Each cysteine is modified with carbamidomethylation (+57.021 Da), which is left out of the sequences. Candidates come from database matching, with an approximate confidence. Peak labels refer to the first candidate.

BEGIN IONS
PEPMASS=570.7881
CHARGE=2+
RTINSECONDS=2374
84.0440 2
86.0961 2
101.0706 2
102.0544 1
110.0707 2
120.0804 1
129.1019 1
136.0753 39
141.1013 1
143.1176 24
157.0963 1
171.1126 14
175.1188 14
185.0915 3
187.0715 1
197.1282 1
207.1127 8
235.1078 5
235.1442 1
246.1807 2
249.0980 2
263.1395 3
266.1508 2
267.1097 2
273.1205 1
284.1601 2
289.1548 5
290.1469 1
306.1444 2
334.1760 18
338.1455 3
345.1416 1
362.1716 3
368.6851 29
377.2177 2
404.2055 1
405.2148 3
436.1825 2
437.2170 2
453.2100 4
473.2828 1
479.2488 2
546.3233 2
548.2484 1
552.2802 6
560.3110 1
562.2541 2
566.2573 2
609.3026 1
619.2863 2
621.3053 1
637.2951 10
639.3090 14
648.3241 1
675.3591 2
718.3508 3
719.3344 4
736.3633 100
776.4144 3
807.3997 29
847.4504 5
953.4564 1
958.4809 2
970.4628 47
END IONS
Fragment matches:
- Imm-Y, 136.0753
- a2, 143.1176
- internal-PS-CO, 157.0963
- b2, 171.1126
- y1, 175.1188
- internal-PS, 185.0915
- internal-YA-CO, 207.1127
- internal-YA, 235.1078
- internal-VY-CO, 235.1442
- internal-VY, 263.1395
- internal-PSV-H2O, 266.1508
- y2-NH3, 273.1205
- internal-PSV, 284.1601
- y2, 290.1469
- b3, 334.1760
- y6 2+, 368.6851
- a4, 377.2177
- y7 2+, 404.2055
- b4, 405.2148
- y3-NH3, 436.1825
- y3, 453.2100
- y4, 552.2802
- internal-PSVYD, 562.2541
- y5-H2O, 621.3053
- y5, 639.3090
- y6-H2O, 718.3508
- y6-NH3, 719.3344
- y6, 736.3633
- y7, 807.3997
- y8, 970.4628
Possible peptides: {"AVYAPSVYDR": "99%"}
Molecular formula: C52H77N13O16; Share of listed intensity explained: 83%; Backbone bonds with an ion: 8 of 9; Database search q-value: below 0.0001; From protein: Uncharacterized protein (TGME49_227920, A0A125YWV1); Protein's organism: Toxoplasma gondii; Observed mass: 1139.562 Da; Order not shown by the fragments: A1-V2

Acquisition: Organism: Toxoplasma gondii ME49. Recorded for this sample: strain: ME49; extract: in-gel tryptic digest. Cleaved with trypsin. For these measurements the instrument was Orbitrap Eclipse.